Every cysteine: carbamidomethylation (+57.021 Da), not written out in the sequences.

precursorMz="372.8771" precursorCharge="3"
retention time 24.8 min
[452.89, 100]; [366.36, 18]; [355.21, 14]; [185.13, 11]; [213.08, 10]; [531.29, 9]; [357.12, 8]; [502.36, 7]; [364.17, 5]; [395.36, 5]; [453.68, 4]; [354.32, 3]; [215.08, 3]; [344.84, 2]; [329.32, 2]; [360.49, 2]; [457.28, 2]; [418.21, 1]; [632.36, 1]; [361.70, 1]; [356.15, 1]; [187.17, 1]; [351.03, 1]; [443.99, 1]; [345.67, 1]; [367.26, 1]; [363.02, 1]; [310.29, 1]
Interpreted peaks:
mz,ion
395.36,y7++
452.89,y8++ +D
502.36,y9++ +V
213.08,b2 +LV
185.13,a2
First choice: LVDGFKPGQR, very strong, 99%
Theoretical neutral mass: 1115.6087 Da
Mass error: +0.7 ppm
Explained intensity: 61%
Bond coverage: 3 of 9
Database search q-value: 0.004
Protein match: DNA topoisomerase 2-beta (TOP2B, Q02880)
Species: Homo sapiens
Termini: one end was not made by the enzyme
Order not fixed by the main ion series: G4-R10

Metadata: Species sampled: Homo sapiens. Digestion: trypsin. Tandem mass spectra were obtained by CID. Low-resolution MS/MS; allow 0.5 m/z on fragment masses.